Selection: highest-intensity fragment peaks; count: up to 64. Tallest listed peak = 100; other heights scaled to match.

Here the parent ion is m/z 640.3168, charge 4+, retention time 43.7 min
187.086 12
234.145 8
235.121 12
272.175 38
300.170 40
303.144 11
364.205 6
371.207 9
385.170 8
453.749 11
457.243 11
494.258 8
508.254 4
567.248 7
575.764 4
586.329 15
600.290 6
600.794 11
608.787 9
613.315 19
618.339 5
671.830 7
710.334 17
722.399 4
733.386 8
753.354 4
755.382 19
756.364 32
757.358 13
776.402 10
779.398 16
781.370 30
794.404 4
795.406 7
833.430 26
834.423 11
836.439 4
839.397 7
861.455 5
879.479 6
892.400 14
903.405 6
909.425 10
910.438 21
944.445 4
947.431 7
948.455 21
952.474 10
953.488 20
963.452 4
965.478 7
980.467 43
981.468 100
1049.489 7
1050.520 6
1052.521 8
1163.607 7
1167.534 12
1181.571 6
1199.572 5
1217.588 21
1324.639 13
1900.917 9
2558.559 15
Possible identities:
1. AAPHGAIHLADASEPATDGPTKFHF: good
Mods: none
Calculated mass: 2557.2350 Da
Mass error: +1.2 ppm
Bonds covered: 8 of 24
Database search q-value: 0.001
Source protein: PH domain-containing protein (SMACR_00211, A0A8S9A1B3)
Protein positions: 152-176
Measured neutral mass: 2557.238 Da
Specificity: one end was not made by the enzyme
Order not fixed by the main ion series: A1-I7, L9-E14, P15-A16, P20-F23, H24-F25
Explained peaks: [(303.144, "y2"), (600.290, "y11-H2O(2+)"), (600.794, "y11-NH3(2+)"), (618.339, "b7"), (755.382, "b8"), (776.402, "y6"), (833.430, "y7"), (948.455, "y8"), (1049.489, "y9"), (1199.572, "y11-H2O"), (1217.588, "y11")]

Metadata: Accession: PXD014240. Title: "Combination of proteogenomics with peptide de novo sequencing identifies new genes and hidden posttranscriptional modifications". This sample is of Sordaria macrospora origin. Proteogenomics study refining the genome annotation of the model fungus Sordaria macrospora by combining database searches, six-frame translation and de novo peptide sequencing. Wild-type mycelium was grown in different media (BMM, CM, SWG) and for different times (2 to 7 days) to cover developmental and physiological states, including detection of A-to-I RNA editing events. Recorded for this sample: strain: R19027 (wild type); genotype: wild type; genome: PRJNA391581; material: mycelium; time: 7 days; medium: BMM liquid medium; method: trypsin digestion, pH 8. The proteins underwent trypsin digestion.